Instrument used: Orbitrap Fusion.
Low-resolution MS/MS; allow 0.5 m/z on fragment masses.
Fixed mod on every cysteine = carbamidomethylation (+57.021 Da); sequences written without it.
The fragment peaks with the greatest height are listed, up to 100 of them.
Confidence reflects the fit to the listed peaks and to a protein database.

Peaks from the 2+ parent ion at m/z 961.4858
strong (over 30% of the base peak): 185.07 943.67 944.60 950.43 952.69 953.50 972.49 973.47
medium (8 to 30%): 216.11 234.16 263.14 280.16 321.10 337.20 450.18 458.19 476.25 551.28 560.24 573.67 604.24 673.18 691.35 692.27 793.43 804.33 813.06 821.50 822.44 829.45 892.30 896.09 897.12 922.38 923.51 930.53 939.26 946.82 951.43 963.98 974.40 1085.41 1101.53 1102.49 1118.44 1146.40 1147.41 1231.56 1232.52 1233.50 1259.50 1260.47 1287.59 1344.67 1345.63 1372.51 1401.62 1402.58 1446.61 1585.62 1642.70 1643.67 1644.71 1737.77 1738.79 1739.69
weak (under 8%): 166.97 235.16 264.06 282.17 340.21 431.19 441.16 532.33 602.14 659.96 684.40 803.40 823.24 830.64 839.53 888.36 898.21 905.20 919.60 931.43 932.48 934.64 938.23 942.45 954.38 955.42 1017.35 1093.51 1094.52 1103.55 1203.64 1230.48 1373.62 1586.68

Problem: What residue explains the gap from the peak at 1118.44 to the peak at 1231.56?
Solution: Delta = 113.12; match: leucine or isoleucine (L/I) (residue mass 113.08).

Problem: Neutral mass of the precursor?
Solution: 1920.957 Da [(m/z − 1.00728) × 2].

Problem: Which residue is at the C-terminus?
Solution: R (arginine).

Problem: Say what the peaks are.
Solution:
- y1, 185.07
- y3, 476.25
- y4, 604.24
- y5, 691.35
- y8, 972.49
- y9, 1101.53
- y10, 1230.48
- y11, 1287.59
- y12, 1344.67
- y13, 1401.62
- y15, 1585.62
- y16, 1642.70
- y17++, 905.20
- b2, 280.16
- b3, 337.20
- b9, 821.50
- b10, 950.43
- b12, 1118.44
- b13, 1231.56
- b14++, 659.96
- b15, 1446.61
- b17, 1737.77
- y3-H2O, 458.19
- y17-H2O++, 896.09
- b2-NH3, 263.14
- b6-H2O, 560.24
- b9-H2O, 803.40
- b10-H2O, 932.48
- a13, 1203.64
- y15++ or a9, 793.43
- y6 or b9-NH3, 804.33
- parent-H2O++, 952.69
- b10 iso1, 951.43
- y8 iso1, 973.47
- y9 iso1, 1102.49
- b13 iso1, 1232.52
- y12 iso1, 1345.63
- y15 iso1, 1586.68
- b17 iso1, 1738.79

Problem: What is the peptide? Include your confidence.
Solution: LR(+10.01)GPSGGGEEPALSQYQR(+10.01), high

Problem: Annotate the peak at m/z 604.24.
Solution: The ion at m/z 604.24 is y4, corresponding to the last 4 residues (QYQR), charge 1+.

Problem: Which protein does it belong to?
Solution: Nuclear pore complex protein Nup88 (NUP88, Q99567), residues 83 to 100.

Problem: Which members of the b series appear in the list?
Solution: b2, b3, b9, b10, b12, b13, b14, b15 and b17.